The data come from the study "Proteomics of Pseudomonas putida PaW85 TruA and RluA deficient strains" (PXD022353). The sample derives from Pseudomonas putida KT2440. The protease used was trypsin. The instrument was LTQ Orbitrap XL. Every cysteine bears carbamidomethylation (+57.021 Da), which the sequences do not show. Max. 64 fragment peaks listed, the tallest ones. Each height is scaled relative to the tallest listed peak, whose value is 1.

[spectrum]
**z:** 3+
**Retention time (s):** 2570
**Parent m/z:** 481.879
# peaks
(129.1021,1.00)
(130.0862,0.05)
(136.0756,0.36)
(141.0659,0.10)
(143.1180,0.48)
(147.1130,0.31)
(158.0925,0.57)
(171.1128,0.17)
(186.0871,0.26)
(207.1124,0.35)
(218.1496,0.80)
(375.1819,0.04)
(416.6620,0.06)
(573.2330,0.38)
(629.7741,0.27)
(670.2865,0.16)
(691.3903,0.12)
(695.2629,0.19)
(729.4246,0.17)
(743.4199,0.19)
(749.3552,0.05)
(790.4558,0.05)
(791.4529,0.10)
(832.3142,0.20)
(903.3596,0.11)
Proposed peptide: NALNQAHCEACR [0.90]
Share of listed intensity explained: 33% | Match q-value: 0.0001 | Observed mass: 1442.615 Da | Residues the ladder does not order: N1-A2, N4-Q5, C8-R12
Labelled peaks: a2 = 158.0925; y9(2+) = 573.2330; y10(2+) = 629.7741; b2 = 186.0871; y6 = 832.3142; y5 = 695.2629; y7 = 903.3596; y6(2+) = 416.6620; b7 = 749.3552; b7(2+) = 375.1819